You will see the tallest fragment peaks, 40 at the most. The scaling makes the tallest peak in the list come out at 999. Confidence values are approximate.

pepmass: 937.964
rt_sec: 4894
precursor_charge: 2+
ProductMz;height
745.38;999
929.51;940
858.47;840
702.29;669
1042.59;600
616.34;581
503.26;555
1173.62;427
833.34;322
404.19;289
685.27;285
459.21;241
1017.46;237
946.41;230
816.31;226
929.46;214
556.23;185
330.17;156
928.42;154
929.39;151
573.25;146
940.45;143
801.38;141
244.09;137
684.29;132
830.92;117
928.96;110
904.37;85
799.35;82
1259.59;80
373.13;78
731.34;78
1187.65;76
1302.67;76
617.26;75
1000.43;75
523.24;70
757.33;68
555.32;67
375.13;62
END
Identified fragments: 404.19 is y3 | 503.26 is y4 | 616.34 is y5 | 745.38 is y6 | 858.47 is y7 | 929.51 is y8 | 1042.59 is y9 | 1173.62 is y10 | 1302.67 is y11 | 330.17 is b3 | 459.21 is b4 | 573.25 is b5 | 702.29 is b6 | 833.34 is b7 | 946.41 is b8 | 1017.46 is b9 | 1259.59 is b11 | 556.23 is b5-NH3 | 684.29 is b6-H2O | 685.27 is b6-NH3 | 816.31 is b7-NH3 | 928.42 is b8-H2O | 929.39 is b8-NH3 | 1000.43 is b9-NH3 | 928.96 is precursor-H2O^2 | 929.46 is precursor-NH3^2 | 244.09 is int(EN) | 373.13 is int(ENE) | 375.13 is int(NEM)
First choice: SELENEMLALELVNDR
Confidence: confident
Mods: none
Molecular formula: C78H131N21O30S
Theoretical neutral mass: 1873.9091 Da
Explained intensity: 90%
Cleavages seen: 11 of 15

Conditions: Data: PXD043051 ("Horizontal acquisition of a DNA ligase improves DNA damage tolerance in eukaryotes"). Source organism: Adineta vaga. Sample conditions: material: whole animal soluble protein extract. Proteins were digested with trypsin. Spectra from timsTOF Pro.